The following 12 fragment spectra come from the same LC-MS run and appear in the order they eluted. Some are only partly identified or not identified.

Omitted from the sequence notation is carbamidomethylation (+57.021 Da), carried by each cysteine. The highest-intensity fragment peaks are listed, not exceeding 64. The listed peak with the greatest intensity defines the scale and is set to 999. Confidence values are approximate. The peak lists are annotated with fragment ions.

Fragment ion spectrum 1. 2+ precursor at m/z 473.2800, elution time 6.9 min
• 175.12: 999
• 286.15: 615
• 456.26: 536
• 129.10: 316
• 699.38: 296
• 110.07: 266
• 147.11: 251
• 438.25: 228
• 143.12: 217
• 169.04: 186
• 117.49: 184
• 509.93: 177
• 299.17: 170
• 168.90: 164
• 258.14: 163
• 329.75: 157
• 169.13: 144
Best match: unidentified

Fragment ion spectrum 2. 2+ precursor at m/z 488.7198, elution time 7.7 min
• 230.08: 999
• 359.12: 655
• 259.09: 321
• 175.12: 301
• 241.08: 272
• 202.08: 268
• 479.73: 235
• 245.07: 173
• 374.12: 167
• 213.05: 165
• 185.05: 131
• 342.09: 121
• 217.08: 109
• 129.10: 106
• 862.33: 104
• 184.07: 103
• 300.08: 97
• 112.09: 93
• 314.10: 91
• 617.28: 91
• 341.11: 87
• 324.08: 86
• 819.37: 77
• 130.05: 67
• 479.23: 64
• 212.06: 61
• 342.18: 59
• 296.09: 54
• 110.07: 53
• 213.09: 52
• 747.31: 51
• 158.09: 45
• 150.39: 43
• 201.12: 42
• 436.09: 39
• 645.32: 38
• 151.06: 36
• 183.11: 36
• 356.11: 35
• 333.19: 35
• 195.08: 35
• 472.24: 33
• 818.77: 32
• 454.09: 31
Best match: none found

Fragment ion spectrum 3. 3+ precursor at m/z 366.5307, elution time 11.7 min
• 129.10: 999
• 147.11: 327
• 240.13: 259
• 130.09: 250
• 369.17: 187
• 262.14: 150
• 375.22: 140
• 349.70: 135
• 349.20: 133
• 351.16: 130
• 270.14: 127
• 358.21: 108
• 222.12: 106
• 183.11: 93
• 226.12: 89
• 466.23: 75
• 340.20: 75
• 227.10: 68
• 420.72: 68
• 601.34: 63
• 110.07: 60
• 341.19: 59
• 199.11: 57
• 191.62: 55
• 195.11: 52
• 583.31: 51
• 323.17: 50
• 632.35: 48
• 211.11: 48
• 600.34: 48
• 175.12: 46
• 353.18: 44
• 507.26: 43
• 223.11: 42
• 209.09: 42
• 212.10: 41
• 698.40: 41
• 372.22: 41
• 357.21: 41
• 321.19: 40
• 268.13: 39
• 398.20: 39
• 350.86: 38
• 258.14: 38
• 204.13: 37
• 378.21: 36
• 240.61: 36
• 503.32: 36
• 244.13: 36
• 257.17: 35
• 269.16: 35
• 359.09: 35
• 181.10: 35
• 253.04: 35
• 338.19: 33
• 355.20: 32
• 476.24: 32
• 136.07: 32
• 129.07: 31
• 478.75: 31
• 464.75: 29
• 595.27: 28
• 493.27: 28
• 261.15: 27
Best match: unidentified

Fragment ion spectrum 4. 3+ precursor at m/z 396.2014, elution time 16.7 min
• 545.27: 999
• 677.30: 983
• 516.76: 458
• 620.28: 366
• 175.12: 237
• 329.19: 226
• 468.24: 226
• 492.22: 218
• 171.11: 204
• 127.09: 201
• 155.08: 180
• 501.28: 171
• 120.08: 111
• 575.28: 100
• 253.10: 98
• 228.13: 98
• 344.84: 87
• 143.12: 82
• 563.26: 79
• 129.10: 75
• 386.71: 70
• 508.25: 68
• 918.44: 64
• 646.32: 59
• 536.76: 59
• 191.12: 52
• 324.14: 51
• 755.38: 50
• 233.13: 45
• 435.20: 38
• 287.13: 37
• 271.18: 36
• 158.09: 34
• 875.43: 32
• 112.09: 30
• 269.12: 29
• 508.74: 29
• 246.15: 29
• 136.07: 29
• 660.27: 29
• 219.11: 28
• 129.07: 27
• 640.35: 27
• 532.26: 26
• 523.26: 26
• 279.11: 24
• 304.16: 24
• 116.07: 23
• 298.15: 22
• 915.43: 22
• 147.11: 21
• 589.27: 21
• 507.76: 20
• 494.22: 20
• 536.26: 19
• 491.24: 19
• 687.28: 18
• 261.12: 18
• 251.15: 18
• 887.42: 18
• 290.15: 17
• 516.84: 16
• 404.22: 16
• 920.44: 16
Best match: not identified
Seems to contain ions of: LGGAGMER (2+), giving b_2 (171.11), y_1 (175.12), b_3 (228.13), y_2 (304.16), y_3 (435.20), y_4 (492.22), y_5 (563.26), y_6 (620.28), y_7 (677.30)

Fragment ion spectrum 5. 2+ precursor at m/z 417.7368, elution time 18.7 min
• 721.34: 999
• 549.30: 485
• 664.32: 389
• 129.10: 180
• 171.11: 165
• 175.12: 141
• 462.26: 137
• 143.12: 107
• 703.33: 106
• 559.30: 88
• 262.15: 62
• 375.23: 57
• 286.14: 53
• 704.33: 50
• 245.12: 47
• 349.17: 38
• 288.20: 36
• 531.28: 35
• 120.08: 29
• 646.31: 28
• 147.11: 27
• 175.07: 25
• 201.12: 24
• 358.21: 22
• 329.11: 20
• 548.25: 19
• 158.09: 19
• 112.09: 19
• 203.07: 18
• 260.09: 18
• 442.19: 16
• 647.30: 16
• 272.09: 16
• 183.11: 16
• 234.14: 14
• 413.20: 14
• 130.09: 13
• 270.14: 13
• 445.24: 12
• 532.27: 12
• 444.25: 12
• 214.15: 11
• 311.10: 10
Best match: none found

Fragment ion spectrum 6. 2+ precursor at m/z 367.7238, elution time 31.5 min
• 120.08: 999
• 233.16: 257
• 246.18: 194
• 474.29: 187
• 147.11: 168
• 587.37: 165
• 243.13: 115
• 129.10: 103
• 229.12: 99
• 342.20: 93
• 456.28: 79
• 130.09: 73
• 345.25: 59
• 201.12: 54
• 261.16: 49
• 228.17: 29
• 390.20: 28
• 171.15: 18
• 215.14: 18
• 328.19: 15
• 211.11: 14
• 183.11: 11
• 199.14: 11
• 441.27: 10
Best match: none found

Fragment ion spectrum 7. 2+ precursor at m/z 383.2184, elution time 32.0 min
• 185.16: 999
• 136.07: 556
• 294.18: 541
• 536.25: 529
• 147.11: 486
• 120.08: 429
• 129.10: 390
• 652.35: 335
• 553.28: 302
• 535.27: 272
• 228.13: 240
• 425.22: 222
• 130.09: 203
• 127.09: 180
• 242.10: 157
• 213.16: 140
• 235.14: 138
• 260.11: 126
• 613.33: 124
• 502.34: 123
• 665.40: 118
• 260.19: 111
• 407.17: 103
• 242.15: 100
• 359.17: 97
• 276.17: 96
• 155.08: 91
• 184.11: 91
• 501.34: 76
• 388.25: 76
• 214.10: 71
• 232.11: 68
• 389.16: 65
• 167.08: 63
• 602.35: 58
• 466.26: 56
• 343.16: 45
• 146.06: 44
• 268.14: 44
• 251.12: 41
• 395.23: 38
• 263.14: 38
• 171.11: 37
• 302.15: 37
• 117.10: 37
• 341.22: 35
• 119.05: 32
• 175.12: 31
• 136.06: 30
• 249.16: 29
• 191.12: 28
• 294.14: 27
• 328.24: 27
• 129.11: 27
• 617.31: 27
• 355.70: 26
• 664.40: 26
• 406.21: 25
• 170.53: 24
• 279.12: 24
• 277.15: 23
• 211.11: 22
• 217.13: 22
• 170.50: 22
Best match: no peptide assigned

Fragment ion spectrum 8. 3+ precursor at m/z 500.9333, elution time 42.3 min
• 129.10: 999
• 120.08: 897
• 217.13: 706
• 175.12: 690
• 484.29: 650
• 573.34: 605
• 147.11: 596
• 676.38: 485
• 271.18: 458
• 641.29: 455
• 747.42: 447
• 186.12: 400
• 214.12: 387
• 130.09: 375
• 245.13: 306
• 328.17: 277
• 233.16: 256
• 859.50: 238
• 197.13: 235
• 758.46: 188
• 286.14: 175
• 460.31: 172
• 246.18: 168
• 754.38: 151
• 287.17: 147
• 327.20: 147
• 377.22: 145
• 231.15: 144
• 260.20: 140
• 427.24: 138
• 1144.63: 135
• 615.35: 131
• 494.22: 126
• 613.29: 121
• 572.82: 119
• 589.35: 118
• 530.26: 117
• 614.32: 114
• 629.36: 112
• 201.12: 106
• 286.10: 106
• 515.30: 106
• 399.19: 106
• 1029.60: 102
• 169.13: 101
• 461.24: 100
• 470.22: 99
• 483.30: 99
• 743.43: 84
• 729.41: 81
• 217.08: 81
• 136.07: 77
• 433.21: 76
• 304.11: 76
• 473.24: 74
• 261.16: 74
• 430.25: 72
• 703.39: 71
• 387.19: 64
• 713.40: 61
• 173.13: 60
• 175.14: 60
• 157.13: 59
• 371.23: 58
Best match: no reliable match

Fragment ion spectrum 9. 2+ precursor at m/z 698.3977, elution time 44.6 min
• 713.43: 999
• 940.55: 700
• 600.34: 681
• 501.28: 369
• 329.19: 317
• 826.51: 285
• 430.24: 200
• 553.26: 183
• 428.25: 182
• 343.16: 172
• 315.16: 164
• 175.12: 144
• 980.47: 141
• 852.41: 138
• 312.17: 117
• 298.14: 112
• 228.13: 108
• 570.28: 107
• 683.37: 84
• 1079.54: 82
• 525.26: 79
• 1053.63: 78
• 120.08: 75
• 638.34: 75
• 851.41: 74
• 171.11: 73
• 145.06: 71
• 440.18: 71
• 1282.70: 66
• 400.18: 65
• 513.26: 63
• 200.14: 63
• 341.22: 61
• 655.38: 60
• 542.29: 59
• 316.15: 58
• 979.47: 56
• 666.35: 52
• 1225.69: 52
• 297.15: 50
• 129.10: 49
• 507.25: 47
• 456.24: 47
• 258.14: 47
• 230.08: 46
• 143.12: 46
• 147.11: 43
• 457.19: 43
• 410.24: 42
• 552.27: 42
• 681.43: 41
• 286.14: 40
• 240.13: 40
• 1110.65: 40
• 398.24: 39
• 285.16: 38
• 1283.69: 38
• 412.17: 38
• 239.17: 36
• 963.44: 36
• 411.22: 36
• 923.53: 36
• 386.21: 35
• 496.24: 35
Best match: no confident match

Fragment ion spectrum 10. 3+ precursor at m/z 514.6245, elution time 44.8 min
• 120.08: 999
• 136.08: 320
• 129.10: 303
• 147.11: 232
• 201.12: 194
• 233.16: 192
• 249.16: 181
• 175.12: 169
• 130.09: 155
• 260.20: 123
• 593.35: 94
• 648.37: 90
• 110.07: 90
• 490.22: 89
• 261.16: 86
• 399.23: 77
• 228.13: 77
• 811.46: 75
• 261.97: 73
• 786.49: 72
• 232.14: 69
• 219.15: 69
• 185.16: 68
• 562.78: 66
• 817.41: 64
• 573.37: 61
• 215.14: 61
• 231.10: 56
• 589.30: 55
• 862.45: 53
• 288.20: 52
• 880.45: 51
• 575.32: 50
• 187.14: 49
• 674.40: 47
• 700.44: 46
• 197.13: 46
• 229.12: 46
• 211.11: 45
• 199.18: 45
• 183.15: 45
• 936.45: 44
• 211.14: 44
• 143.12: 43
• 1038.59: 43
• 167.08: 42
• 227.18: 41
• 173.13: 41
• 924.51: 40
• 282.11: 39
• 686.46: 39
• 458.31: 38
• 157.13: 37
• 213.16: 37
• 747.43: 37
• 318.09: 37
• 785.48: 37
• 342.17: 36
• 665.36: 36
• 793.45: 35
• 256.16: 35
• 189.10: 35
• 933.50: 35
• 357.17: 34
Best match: no confident match

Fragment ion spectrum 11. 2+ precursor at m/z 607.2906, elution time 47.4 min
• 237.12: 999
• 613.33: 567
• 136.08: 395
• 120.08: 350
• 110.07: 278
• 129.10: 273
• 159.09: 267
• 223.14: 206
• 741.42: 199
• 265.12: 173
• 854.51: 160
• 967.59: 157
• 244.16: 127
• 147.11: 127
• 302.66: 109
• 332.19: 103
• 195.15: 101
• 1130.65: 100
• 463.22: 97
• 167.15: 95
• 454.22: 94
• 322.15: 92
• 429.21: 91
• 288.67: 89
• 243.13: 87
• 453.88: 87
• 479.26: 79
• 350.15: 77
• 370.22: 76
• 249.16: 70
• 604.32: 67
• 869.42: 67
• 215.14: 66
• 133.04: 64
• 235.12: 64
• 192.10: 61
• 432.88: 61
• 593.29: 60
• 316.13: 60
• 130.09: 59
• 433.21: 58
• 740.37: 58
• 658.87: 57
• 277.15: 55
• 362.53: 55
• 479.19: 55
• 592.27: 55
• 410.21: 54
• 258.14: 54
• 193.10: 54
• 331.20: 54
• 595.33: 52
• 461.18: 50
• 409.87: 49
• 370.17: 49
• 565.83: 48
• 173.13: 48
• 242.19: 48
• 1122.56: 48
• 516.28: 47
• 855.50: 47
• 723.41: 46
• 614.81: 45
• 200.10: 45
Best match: no confident match

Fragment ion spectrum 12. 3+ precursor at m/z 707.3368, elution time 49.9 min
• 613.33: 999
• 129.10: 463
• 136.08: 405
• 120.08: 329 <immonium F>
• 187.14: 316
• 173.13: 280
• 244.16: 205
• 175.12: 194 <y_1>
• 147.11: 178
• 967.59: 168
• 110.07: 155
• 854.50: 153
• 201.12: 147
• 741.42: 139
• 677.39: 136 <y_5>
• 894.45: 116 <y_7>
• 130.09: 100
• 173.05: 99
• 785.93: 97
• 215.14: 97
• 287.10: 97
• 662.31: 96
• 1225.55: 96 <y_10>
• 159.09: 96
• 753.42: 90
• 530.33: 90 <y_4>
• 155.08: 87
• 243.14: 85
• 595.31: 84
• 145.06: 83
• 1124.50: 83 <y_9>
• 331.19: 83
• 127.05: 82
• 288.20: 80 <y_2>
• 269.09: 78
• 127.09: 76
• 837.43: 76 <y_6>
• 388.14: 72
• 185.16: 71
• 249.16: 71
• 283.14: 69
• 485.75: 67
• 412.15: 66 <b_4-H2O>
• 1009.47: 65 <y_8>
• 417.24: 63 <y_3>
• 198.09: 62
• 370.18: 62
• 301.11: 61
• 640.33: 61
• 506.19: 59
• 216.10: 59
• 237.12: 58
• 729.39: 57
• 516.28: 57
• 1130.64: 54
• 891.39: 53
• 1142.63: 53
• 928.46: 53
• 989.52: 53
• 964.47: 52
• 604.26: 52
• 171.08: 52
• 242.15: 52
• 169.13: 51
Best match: EGDQLVVGPTDDGCFLELR (very likely)

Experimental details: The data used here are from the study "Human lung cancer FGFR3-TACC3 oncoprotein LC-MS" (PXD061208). Sample origin: Homo sapiens. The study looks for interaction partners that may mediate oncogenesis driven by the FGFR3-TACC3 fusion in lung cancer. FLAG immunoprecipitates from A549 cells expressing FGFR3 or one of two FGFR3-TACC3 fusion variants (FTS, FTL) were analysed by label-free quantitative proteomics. Sample details: strain: A549; material: cell lysate immunoprecipitate; genotype: FGFR3 overexpression; extract: anti-FLAG immunoprecipitation. Cleavage enzyme: trypsin. Fragmentation by HCD; spectra measured on Orbitrap Exploris 480.